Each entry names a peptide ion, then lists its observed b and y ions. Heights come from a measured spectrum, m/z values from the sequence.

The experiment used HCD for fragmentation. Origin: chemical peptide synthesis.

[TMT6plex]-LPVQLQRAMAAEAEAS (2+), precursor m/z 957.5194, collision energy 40
106.050,4 = y1
177.087,5 = y2
343.254,100 = b1
440.307,7 = b2
539.375,12 = b3
568.361,2 = b8(2+)
633.881,4 = b9(2+)
667.434,21 = b4
669.400,5 = b10(2+)
704.918,7 = b11(2+)
769.440,19 = b12(2+)
780.518,11 = b5
804.958,5 = b13(2+)
869.480,6 = b14(2+)
904.998,2 = b15(2+)
908.577,5 = b6
1006.462,4 = y10
1134.521,3 = y11
1247.605,4 = y12
1375.663,2 = y13
1474.732,2 = y14
1571.785,22 = y15

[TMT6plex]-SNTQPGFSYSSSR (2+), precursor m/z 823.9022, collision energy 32
175.119,21 = y1
262.151,4 = y2
317.202,19 = b1
349.183,5 = y3
431.245,21 = b2
436.215,6 = y4
532.293,29 = b3
599.278,5 = y5
660.351,100 = b4
686.310,10 = y6
757.404,3 = b5
814.426,16 = b6
833.379,4 = y7
890.400,7 = y8
961.494,17 = b7
987.453,98 = y9
1048.526,14 = b8
1115.512,16 = y10
1211.589,7 = b9
1216.559,17 = y11
1298.621,6 = b10
1330.602,18 = y12
1385.653,3 = b11
1472.686,10 = b12

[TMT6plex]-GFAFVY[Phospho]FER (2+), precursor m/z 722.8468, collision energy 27
175.119,100 = y1
287.192,23 = b1
304.162,7 = y2
434.260,30 = b2
451.230,9 = y3
505.297,31 = b3
652.366,33 = b4
694.260,22 = y4
751.434,40 = b5
793.328,13 = y5
940.396,24 = y6
994.464,24 = b6
1011.434,25 = y7
1141.532,15 = b7
1158.502,15 = y8
1270.575,45 = b8

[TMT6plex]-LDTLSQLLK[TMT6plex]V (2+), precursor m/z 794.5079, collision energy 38
343.254,36 = b1
458.281,100 = b2
475.344,56 = y2
559.329,43 = b3
588.428,40 = y3
672.413,30 = b4
701.512,24 = y4
735.968,56 = b9(2+)
759.445,22 = b5
829.571,13 = y5
887.504,44 = b6
916.603,36 = y6
1000.588,44 = b7
1029.687,9 = y7
1113.672,31 = b8
1130.735,29 = y8
1245.762,18 = y9

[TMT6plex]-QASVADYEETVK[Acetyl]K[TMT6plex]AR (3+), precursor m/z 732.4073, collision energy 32
175.119,22 = y1
358.229,42 = b1
429.266,21 = b2
436.798,6 = y5(2+)
487.321,29 = y6(2+)
516.298,23 = b3
551.843,29 = y7(2+)
603.414,12 = y3
615.366,28 = b4
616.364,12 = y8(2+)
686.403,26 = b5
697.896,100 = y9(2+)
773.519,14 = y4
790.928,11 = y11(2+)
801.430,82 = b6
872.588,7 = y5
883.978,24 = y13(2+)
919.497,36 = y14(2+)
964.494,10 = b7
973.636,14 = y6
975.533,14 = b13(2+)
1011.051,24 = b14(2+)
1093.536,18 = b8
1222.579,8 = b9
1394.784,7 = y9

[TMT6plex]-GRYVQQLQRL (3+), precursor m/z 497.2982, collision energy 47
132.102,13 = y1
222.150,82 = b2(2+)
287.192,26 = b1
288.203,21 = y2
303.682,18 = b3(2+)
416.262,77 = y3
417.245,90 = b5(2+)
443.293,8 = b2
481.274,100 = b6(2+)
529.346,31 = y4
537.817,15 = b7(2+)
601.846,18 = b8(2+)
602.352,13 = y9(2+)
606.356,5 = b3
657.404,23 = y5
705.424,13 = b4
785.463,23 = y6
833.483,15 = b5
884.531,10 = y7
961.542,13 = b6
1047.595,10 = y8

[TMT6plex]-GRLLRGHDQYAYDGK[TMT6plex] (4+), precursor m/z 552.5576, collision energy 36
217.152,2 = y2(2+)
222.150,3 = b2(2+)
340.552,4 = b7(3+)
356.197,2 = y4(2+)
376.276,14 = y1
378.895,100 = b8(3+)
413.285,1 = b5(2+)
421.581,58 = b9(3+)
433.297,87 = y2
441.795,1 = b6(2+)
443.293,1 = b2
475.935,58 = b10(3+)
499.614,64 = b11(3+)
510.325,5 = b7(2+)
548.324,90 = y3
553.969,10 = b12(3+)
567.838,37 = b8(2+)
592.311,29 = b13(3+)
611.318,1 = b14(3+)
631.868,26 = b9(2+)
711.387,45 = y4
713.399,24 = b10(2+)
748.918,26 = b11(2+)
782.425,14 = y5
830.449,2 = b12(2+)
887.963,3 = b13(2+)
945.488,3 = y6
1073.547,3 = y7

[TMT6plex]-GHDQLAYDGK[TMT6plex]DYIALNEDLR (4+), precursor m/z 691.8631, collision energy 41
175.119,15 = y1
212.629,17 = b2(2+)
270.142,23 = b3(2+)
287.192,6 = b1
288.203,59 = y2
334.172,100 = b4(2+)
390.714,20 = b5(2+)
403.230,5 = y3
424.251,17 = b2
426.232,6 = b6(2+)
507.764,1 = b7(2+)
532.273,2 = y4
539.278,46 = b3
553.623,1 = b11(3+)
646.315,9 = y5
667.336,17 = b4
759.400,5 = y6
780.420,6 = b5
818.449,9 = y12(2+)
829.931,4 = b11(2+)
830.437,14 = y7
851.457,3 = b6
875.962,3 = y13(2+)
943.521,5 = y8
957.494,3 = y14(2+)
993.013,3 = y15(2+)
1106.584,4 = y9
1129.548,1 = b8
1221.611,1 = y10

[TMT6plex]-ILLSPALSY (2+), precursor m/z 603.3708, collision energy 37
182.081,38 = y1
269.113,34 = y2
343.254,21 = b1
456.338,39 = b2
569.422,52 = b3
656.454,100 = b4
753.507,5 = b5
824.544,96 = b6
937.628,9 = b7
1024.660,1 = b8

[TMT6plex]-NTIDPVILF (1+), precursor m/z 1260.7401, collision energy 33
344.213,13 = b1
445.261,27 = b2
558.345,16 = b3
588.376,3 = y5
673.372,100 = b4
770.425,7 = b5
869.493,18 = b6
982.577,8 = b7
1095.661,3 = b8